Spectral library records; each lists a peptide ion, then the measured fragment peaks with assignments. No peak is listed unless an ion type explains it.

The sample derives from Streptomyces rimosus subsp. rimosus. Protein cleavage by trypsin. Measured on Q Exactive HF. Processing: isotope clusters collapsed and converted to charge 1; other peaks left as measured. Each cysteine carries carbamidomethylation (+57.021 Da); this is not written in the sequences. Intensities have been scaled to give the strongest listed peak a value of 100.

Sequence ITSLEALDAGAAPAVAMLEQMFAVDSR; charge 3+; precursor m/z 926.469
[197.129] 13 "b2-18";
[200.103] 6 "internal-AGA";
[201.087] 7 "internal-EA";
[201.124] 8 "internal-SL";
[215.140] 16 "b2";
[229.118] 8 "internal-LD";
[240.134] 9 "internal-AAP";
[243.134] 17 "internal-LE";
[244.092] 6 "internal-DAG";
[258.109] 9 "internal-EQ";
[262.152] 100 "y2";
[268.167] 21 "internal-PAV";
[284.160] 12 "b3-18";
[300.156] 18 "internal-ALD";
[314.172] 9 "internal-LEA";
[315.131] 9 "internal-DAGA";
[339.204] 23 "internal-APAV";
[371.192] 9 "internal-LEQ";
[377.179] 45 "y3";
[470.247] 11 "internal-PAVAM";
[476.250] 19 "y4";
[544.299] 8 "b5";
[547.286] 45 "y5";
[597.321] 16 "b6-18";
[615.340] 18 "b6";
[694.354] 69 "y6";
[728.424] 7 "b7";
[825.393] 50 "y7";
[843.448] 8 "b8";
[914.475] 14 "b9";
[936.439] 7 "y8-17";
[953.456] 63 "y8";
[971.500] 15 "b10";
[1042.539] 37 "b11";
[1082.498] 83 "y9";
[1095.574] 20 "b12-18";
[1113.587] 51 "b12";
[1195.581] 66 "y10";
[1210.636] 8 "b13";
[1281.674] 17 "b14";
[1326.621] 52 "y11";
[1380.743] 19 "b15";
[1397.652] 45 "y12";
[1496.724] 6 "y13";
[1664.813] 33 "y15"
Conf.: confident, 99%

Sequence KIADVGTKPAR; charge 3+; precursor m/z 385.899
[84.082] 98 "imm K-17";
[86.097] 46 "imm L/I";
[101.108] 3 "a1";
[112.088] 10 "imm R-17";
[157.109] 4 "y1-18";
[158.093] 8 "y1-17";
[172.108] 4 "y3(2+)";
[175.120] 100 "y1";
[225.160] 2 "b2-17";
[246.156] 5 "y2";
[300.157] 3 "internal-IAD";
[326.182] 3 "y3-17";
[343.210] 33 "y3";
[422.237] 4 "y8(2+)";
[428.256] 4 "b4";
[454.278] 2 "y4-17";
[471.303] 5 "y4";
[572.354] 3 "y5";
[629.375] 32 "y6";
[710.426] 13 "y7-18";
[728.444] 24 "y7";
[843.465] 6 "y8";
[914.508] 19 "y9";
[1027.591] 8 "y10"
Conf.: confident, 99%